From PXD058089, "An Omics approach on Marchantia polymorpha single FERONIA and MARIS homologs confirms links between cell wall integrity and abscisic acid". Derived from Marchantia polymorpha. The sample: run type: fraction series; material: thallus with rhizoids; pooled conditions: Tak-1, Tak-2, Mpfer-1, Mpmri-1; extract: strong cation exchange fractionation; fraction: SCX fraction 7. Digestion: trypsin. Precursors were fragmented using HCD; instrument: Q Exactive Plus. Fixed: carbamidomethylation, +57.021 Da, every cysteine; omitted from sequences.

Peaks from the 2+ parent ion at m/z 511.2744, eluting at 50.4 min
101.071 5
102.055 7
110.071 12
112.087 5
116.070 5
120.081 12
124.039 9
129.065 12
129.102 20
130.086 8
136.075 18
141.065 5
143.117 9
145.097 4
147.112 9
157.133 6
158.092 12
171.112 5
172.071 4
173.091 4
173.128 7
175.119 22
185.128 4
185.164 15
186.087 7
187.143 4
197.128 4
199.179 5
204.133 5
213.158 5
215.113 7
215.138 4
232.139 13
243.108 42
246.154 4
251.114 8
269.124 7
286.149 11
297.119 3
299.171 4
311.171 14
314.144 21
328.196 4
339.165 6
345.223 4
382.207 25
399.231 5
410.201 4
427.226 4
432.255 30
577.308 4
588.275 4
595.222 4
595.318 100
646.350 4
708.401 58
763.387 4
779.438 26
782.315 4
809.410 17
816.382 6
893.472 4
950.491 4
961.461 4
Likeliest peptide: AGNALYSIGR, near certain, 99%
Mods: none
Precursor mass error: -1.0 ppm
Backbone bonds with an ion: 8 of 9
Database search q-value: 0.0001
Protein match: EF-hand domain-containing protein (AXG93_4620s1440, A0A176VWZ9)
Species: Marchantia polymorpha
Precursor neutral mass: 1020.534 Da
Stretches of unproven order: A1-G2
Fragment annotation:
a2	101.071
Imm-R-NH3	112.087
b2	129.065
Imm-Y	136.075
int(IG-CO)	143.117
int(AL-CO)	157.133
y1-NH3	158.092
int(IG)	171.112
int(GN)	172.071
y1	175.119
int(AL)	185.128
int(NA)	186.087
a3	215.113
y2	232.139
b3	243.108
a4	286.149
b4-NH3	297.119
int(NAL)	299.171
b4	314.144
y3-NH3	328.196
y3	345.223
a5	399.231
b5-NH3	410.201
b5	427.226
y4	432.255
y5-H2O	577.308
y5	595.318
y6	708.401
y7	779.438
y8	893.472